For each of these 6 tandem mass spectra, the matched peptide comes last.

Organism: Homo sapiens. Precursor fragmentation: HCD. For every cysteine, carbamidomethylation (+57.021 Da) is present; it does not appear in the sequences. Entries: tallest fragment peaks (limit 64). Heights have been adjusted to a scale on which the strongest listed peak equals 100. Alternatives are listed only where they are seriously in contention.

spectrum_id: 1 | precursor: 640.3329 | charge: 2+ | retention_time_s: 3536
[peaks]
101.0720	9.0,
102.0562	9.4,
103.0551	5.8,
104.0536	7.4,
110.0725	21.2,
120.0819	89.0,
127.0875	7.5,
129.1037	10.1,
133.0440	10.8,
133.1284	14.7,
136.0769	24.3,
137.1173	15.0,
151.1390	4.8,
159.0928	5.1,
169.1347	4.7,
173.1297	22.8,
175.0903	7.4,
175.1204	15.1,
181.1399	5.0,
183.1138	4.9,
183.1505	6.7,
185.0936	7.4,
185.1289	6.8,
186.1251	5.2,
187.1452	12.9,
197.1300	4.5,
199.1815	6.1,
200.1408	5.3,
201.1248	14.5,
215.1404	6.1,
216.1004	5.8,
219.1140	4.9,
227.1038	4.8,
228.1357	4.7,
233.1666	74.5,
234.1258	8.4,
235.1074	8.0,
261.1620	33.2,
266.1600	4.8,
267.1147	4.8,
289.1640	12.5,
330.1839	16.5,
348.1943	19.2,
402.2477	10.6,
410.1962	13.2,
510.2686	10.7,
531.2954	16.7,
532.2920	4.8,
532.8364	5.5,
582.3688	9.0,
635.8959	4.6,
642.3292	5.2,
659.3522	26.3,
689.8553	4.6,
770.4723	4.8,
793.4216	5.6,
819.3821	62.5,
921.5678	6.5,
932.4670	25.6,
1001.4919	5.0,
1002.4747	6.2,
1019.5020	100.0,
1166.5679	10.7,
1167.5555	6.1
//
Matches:
1) LFSLCQEINR, 99%
PTMs: only the fixed ones
Protein match: Conserved oligomeric Golgi complex subunit 1 (COG1, Q8WTW3)
Fragment ions: Imm-Q 101.0720, Imm-E 102.0562, Imm-F 120.0819, Imm-C(cam) 133.0440, internal-SL-CO 173.1297, y1 175.1204, internal-SL-H2O 183.1138, internal-IN-CO 200.1408, internal-SL 201.1248, internal-IN 228.1357, a2 233.1666, internal-FS 235.1074, b2 261.1620, y2 289.1640, b3-H2O 330.1839, b3 348.1943, y3 402.2477, y6++ 410.1962, y4 531.2954, y5-NH3 642.3292, y5 659.3522, y6 819.3821, y7 932.4670, y8-H2O 1001.4919, y8-NH3 1002.4747, y8 1019.5020, y9 1166.5679

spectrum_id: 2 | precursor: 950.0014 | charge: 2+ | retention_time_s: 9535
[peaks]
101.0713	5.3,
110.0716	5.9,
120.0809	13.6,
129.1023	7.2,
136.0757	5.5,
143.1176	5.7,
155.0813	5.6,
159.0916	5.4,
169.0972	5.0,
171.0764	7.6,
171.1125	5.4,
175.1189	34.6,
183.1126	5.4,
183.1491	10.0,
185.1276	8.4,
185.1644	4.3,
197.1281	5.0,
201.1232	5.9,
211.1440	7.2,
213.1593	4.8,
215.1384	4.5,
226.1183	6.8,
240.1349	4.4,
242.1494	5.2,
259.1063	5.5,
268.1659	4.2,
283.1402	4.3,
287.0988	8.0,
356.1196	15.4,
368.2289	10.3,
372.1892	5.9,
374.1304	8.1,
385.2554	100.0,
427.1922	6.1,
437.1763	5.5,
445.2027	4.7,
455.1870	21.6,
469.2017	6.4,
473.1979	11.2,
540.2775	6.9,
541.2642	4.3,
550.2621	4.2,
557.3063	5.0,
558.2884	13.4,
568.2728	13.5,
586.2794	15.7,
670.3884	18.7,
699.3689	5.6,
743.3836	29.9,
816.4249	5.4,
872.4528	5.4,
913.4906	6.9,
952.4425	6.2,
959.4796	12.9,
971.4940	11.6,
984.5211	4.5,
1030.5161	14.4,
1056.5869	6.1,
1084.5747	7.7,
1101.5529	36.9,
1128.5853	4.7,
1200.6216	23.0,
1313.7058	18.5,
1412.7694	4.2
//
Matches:
1) IDGGGSVLVAASSDIGDPLR, 99%
PTMs: none
Protein match: Dolichyl-diphosphooligosaccharide--protein glycosyltransferase 48 kDa subunit (DDOST, P39656)
Fragment ions: internal-VA-CO 143.1176, internal-VA 171.1125, y1 175.1189, internal-PL-CO 183.1491, internal-VL-CO 185.1644, a2 201.1232, internal-PL 211.1440, internal-VL 213.1593, internal-VAA 242.1494, internal-DGGG 287.0988, y3-NH3 368.2289, y3 385.2554, b6-H2O 469.2017, y5-NH3 540.2775, y5 557.3063, a7 558.2884, b7-H2O 568.2728, b7 586.2794, y6 670.3884, b8 699.3689, y8 872.4528, y9 959.4796, y10 1030.5161, y11 1101.5529, y12 1200.6216, y13 1313.7058, y14 1412.7694

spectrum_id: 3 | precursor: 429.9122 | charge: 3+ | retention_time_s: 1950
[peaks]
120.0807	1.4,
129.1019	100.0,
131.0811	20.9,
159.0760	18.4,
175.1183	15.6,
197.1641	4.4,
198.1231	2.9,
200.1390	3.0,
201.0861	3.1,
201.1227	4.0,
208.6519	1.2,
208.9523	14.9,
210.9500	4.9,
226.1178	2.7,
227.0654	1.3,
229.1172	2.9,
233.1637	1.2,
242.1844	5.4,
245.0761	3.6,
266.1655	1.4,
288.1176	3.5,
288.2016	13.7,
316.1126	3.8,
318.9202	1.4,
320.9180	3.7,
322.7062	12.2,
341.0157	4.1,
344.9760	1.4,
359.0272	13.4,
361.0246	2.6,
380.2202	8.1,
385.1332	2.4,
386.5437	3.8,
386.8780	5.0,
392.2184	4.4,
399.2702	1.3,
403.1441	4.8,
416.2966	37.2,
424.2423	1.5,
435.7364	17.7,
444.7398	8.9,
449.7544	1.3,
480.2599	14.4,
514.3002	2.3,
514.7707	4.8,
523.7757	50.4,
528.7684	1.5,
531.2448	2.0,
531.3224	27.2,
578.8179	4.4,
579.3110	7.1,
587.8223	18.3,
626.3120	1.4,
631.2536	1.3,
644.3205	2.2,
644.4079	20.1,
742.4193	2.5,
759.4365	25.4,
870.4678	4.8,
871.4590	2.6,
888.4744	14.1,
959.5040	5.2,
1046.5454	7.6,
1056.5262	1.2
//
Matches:
1) IKSAEDLDKLR, 99%
PTMs: none
Fragment ions: internal-SA-CO 131.0811, internal-SA 159.0760, y1 175.1183, y3-NH3++ 200.1390, internal-AE 201.0861, internal-DL-CO 201.1227, y3++ 208.6519, internal-ED-H2O 227.0654, internal-DL 229.1172, b2 242.1844, internal-ED 245.0761, y4++ 266.1655, internal-SAE 288.1176, y2 288.2016, internal-AED 316.1126, y5++ 322.7062, y6++ 380.2202, y10+++ 392.2184, y3-NH3 399.2702, internal-SAED 403.1441, y3 416.2966, y7-H2O++ 435.7364, y7++ 444.7398, y8++ 480.2599, y4-NH3 514.3002, y9-H2O++ 514.7707, y9++ 523.7757, y4 531.3224, y10-H2O++ 578.8179, y10-NH3++ 579.3110, y10++ 587.8223, b6-H2O 626.3120, b6 644.3205, y5 644.4079, y6 759.4365, y7-H2O 870.4678, y7 888.4744, y8 959.5040, y9 1046.5454

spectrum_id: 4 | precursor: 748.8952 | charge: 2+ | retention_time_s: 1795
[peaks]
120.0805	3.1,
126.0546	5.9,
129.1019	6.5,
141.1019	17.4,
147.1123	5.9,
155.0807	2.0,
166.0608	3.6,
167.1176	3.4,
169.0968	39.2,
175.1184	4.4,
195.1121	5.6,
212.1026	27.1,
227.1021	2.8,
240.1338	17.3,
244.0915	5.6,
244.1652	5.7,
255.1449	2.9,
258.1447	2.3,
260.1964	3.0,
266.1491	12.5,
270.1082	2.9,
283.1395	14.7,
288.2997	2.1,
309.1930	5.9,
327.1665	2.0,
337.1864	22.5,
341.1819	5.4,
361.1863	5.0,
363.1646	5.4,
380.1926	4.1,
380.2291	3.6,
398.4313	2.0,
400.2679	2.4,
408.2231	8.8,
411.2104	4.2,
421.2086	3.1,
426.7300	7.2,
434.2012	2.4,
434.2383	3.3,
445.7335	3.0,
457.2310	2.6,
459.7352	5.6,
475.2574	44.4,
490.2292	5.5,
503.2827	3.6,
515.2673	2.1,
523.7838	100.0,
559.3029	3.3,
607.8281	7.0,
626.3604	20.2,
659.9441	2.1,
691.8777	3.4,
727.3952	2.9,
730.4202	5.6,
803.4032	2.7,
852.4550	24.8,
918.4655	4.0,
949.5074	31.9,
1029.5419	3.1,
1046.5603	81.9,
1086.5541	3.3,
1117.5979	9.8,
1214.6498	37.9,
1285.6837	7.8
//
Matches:
1) (+43.01)-APAPAPPPEPERPK, 99%
PTMs: carbamylation on the N-terminus
Protein match: Myosin light chain 3 (MYL3, P08590)
Fragment ions: y1-H2O 129.1019, internal-PA-CO 141.1019, y1 147.1123, internal-PP-CO 167.1176, internal-PA 169.0968, internal-PP 195.1121, b2 212.1026, internal-PE 227.1021, internal-APA 240.1338, y2 244.1652, a3 255.1449, internal-PAP 266.1491, b3 283.1395, internal-PAPA 337.1864, b4 380.1926, y3 400.2679, internal-PPPE 421.2086, y7++ 426.7300, internal-PAPAP 434.2383, y8++ 475.2574, y9-NH3++ 515.2673, y9++ 523.7838, y10++ 559.3029, y11++ 607.8281, y5 626.3604, y13++ 691.8777, y7 852.4550, y8 949.5074, y9-NH3 1029.5419, y9 1046.5603, y10 1117.5979, y11 1214.6498, y12 1285.6837

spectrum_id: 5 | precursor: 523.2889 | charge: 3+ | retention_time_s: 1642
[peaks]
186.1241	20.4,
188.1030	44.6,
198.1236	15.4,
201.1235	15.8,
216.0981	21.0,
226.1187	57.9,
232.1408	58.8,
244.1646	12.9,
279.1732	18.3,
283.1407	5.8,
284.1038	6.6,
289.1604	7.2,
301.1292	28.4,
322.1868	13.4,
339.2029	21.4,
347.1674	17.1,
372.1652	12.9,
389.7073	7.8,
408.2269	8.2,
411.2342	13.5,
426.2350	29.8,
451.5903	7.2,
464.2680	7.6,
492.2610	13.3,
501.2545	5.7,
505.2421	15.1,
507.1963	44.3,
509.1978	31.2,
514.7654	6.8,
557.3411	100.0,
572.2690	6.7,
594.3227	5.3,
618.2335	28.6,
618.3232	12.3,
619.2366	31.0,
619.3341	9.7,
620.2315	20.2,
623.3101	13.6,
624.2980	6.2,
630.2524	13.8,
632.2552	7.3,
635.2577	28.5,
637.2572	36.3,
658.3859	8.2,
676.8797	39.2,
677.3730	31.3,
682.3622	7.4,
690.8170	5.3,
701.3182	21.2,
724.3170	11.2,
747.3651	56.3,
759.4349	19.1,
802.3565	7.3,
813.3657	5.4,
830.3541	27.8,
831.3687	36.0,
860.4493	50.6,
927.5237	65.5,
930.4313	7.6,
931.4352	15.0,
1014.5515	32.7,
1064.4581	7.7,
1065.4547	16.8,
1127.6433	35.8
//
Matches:
1) NTPQLSPATTPANKK, 99%
PTMs: none
Protein match: GTPase-activating protein and VPS9 domain-containing protein 1 (GAPVD1, Q14C86)
Fragment ions: a2 188.1030, b2 216.0981, y5++ 279.1732, internal-PAN 283.1407, internal-PQL 339.2029, internal-PANK 411.2342, internal-PQLS 426.2350, y13+++ 451.5903, y9++ 464.2680, y5 557.3411, internal-PQLSPA 594.3227, b6-H2O 623.3101, b6-NH3 624.2980, y6 658.3859, y13++ 676.8797, y7 759.4349, y9 927.5237, y10 1014.5515, y11 1127.6433

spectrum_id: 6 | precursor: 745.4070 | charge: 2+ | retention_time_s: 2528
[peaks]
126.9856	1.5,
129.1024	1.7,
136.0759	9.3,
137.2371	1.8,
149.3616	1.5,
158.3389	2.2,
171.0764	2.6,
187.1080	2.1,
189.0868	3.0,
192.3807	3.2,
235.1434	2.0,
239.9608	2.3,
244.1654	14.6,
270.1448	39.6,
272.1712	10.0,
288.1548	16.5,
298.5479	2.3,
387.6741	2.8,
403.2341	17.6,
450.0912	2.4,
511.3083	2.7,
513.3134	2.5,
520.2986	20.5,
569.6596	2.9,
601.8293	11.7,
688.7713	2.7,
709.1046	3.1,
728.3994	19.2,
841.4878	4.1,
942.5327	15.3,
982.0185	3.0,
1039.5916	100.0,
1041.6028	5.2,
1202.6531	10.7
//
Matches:
1) TSVYPTLSQQLPR, 99%
PTMs: none
Protein match: Trafficking protein particle complex subunit 10 (TRAPPC10, P48553)
Fragment ions: Imm-Y 136.0759, b2-H2O 171.0764, internal-SV 187.1080, b2 189.0868, b3-H2O 270.1448, y2 272.1712, b3 288.1548, y4 513.3134, y9++ 520.2986, y10++ 601.8293, y6 728.3994, y7 841.4878, y8 942.5327, y9 1039.5916, y10 1202.6531